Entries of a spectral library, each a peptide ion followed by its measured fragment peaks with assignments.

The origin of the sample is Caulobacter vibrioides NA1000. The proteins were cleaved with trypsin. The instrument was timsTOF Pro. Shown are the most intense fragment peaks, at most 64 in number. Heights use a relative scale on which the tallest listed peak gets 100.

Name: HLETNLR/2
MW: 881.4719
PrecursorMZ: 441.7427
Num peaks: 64
213.09 4
223.16 6 a2
224.16 3
244.13 3
251.15 17 b2
253.15 3
263.05 3
267.14 4
271.17 6
271.18 3 y2-NH3
288.20 3 y2
309.16 2
310.17 5
322.14 3
329.19 2
341.69 4
345.15 4
362.18 5 b3-H2O
364.20 2
366.19 1
367.20 2
367.68 3
368.23 3
380.20 2 b3
383.21 3
402.25 6 y3
413.22 2
423.24 3
430.23 3
437.21 3
438.22 3
459.21 6
459.27 2
465.25 4
468.27 2
481.24 3 b4
486.27 2 y4-NH3
499.26 2
503.29 16 y4
511.27 4
532.27 2
551.26 2
554.09 3
554.32 3
572.31 3
574.31 5
580.26 2
583.30 3
584.29 3
588.31 2
589.31 6
595.28 3 b5
614.32 11 y5-H2O
623.37 3
632.34 100 y5
632.37 2
642.33 2
667.34 2
680.38 4
697.38 3
701.38 3
727.41 2 y6-H2O
728.41 4
745.42 81 y6
Conf.: secure

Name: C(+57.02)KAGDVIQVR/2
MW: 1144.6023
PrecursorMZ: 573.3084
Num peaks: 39
244.11 1
271.12 7 b2-H2O
272.10 5 b2-NH3
273.10 3
274.19 2 y2
289.13 9 b2
315.16 1
324.15 1
325.13 1
342.16 3 b3-H2O
343.14 2 b3-NH3
360.17 12 b3
368.19 1
385.22 3 y3-NH3
402.25 4 y3
469.19 2
506.31 1
515.33 8 y4
516.19 1
532.22 4 b5
556.29 3
564.30 9 precursor-H2O(2+)
575.31 3
595.30 2
613.26 2
614.40 15 y5
631.29 3 b6
709.40 1
712.40 2 y6-NH3
729.42 9 y6
744.38 2 b7
786.45 31 y7
835.39 1
839.47 1 y8-H2O
857.48 62 y8
985.58 15 y9
994.58 1
1127.59 17
1145.61 100 precursor
Conf.: secure